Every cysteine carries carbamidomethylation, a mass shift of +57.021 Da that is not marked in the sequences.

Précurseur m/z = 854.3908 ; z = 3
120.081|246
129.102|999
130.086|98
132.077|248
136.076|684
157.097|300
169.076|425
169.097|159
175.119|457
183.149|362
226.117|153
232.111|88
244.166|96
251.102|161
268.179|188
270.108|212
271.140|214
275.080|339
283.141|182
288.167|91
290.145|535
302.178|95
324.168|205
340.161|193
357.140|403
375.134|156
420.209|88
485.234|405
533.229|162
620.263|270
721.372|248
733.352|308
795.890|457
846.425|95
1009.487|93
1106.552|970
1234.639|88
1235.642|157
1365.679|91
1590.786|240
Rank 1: GVNCVDYYPSGDKPYILSGADDR
Confidence: 0.99
Modifications: only the fixed ones
Elemental formula: C111H165N29O39S
Calculated mass: 2560.1540 Da
Intensity explained: 65%
Cleavages seen: 12 of 22
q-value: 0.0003
Species: Phaeodactylum tricornutum
Residues the ladder does not order: G1-V2, C4-Y8, P9-D12, G19-D21
Peak labels:
- 175.119: y(1)+
- 290.145: y(2)+
- 533.229: y(5)+
- 620.263: y(6)+
- 733.352: y(7)+
- 846.425: y(8)+
- 1009.487: y(9)+
- 1106.552: y(10)+
- 1234.639: y(11)+
- 1590.786: y(15)+
- 795.890: y(15)++
- 157.097: b(2)+
- 271.140: b(3)+
- 129.102: a(2)+
- 275.080: int. NC
- 357.140: int. PSGD
- 375.134: int. CVD
- 485.234: int. PSGDK
- 136.076: imm(Y)

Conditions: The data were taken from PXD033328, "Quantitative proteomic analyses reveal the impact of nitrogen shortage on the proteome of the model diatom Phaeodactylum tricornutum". The material is from Phaeodactylum tricornutum. The study provides a reference proteome of the model diatom Phaeodactylum tricornutum under nitrogen shortage. Cells were grown for 7 days in triplicate flasks in nitrogen-rich (10N10P) or nitrate-free (00N10P) artificial seawater medium, and proteomes were compared by label-free quantitative proteomics. The enzyme used for digestion was trypsin. Note that the data were acquired on Q Exactive HF with HCD fragmentation.